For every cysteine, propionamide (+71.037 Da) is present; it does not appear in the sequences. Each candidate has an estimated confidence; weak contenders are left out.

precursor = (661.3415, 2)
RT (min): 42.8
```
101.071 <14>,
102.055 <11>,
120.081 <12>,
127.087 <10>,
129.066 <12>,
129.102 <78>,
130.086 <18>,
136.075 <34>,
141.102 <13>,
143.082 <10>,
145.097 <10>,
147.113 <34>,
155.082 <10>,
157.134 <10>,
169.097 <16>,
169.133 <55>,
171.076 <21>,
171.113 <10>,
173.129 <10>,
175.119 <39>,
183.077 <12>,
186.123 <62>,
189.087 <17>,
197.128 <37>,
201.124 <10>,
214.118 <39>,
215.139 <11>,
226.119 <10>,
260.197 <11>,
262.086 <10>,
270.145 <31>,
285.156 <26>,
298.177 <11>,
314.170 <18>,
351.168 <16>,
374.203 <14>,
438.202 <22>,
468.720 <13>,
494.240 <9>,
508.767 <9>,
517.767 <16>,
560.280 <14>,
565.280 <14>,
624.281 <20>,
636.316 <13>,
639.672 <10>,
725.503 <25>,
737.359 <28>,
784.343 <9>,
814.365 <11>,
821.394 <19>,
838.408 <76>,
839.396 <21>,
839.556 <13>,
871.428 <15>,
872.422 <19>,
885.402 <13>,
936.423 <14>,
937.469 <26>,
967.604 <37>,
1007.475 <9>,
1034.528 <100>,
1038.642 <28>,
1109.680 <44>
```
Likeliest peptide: STVPVTTAASMTR (confidence 99%)
Monoisotopic mass: 1320.6708 Da
Matched intensity: 29%
Protein match: UDP-glucose 6-dehydrogenase (PANT1444_LOCUS1727, A0A7S0DZY5)
Protein positions: 141-153
Fragment matches: 1034.528 (y10), 838.408 (y8), 175.119 (y1), 270.145 (b3-H2O), 737.359 (y7), 937.469 (y9), 171.076 (b2-H2O), 189.087 (b2), 517.767 (y10++), 565.280 (y5), 636.316 (y6), 298.177 (TVP internal), 508.767 (y10-H2O++), 494.240 (y4)

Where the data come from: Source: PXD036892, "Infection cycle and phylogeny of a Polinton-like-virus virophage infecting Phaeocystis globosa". Conditions of this sample: method: Q Exactive HF. Proteins were cut into peptides with trypsin. Ion dissociation was performed by HCD.